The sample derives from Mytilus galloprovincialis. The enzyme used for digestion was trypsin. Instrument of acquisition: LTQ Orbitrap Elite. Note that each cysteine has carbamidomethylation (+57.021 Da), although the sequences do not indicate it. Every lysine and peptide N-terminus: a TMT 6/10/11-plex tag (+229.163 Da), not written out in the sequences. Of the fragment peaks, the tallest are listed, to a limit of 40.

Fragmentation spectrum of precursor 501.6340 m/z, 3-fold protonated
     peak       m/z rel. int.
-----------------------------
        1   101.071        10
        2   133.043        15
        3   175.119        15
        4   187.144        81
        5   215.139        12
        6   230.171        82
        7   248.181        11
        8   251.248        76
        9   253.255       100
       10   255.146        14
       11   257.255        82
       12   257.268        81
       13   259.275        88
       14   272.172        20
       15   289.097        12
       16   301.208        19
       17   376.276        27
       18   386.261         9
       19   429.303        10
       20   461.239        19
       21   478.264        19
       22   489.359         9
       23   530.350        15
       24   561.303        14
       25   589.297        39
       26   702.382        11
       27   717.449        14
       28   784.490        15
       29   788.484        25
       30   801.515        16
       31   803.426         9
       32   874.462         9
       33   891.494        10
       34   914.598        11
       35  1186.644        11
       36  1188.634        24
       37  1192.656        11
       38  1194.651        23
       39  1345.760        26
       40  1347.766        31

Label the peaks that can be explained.
y1 +R (175.119); y2 +P (272.172); y5 +TAK (801.515); y6 +L (914.598); b1 +A (301.208); b2 +C (461.239); b3 +Q (589.297); b4 +L (702.382); b5 +T (803.426); b6 +A (874.462); y2-NH3 (255.146); y5-NH3 (784.490); a3 (561.303); Imm-Q (101.071); Imm-C(cam) (133.043); cleaved tag (230.171)

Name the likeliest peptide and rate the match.
ACQLTAKPR [confident, 99%]

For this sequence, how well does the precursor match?
The theoretical m/z is 501.6341, which gives an error of -0.2 ppm.

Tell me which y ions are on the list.
y1, y2, y5 and y6.

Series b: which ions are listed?
b1, b2, b3, b4, b5 and b6.